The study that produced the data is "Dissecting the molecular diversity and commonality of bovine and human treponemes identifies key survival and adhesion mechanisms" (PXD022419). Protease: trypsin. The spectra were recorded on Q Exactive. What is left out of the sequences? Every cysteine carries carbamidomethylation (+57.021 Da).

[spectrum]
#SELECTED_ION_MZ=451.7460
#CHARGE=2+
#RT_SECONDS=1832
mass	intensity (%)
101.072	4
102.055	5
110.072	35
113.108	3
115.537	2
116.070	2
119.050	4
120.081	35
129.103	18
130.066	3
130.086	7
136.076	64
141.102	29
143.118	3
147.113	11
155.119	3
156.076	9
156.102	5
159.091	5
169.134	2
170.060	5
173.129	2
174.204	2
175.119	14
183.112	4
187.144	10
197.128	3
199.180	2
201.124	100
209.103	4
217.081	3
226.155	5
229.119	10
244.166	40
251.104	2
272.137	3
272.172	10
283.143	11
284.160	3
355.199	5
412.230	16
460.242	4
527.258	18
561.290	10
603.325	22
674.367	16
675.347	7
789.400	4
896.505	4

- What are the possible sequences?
  DILTSEPK
Match probability: 0.98
Other candidates: -

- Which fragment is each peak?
  201.124 [a2]; 244.166 [y2]; 129.103 [y1-H2O]; 674.367 [y6]; 147.113 [y1]; 561.290 [y5]; 229.119 [b2]; 130.086 [y1-NH3]; 355.199 [y3-H2O]; 226.155 [y2-H2O]; 102.055 [immonium E]; 460.242 [y4]

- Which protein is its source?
  Asparagine--tRNA ligase (asnC, S5ZWS3, Treponema pedis), residues 7 to 14.

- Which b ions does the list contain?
  b2.

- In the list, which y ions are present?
  y1, y2, y4, y5 and y6.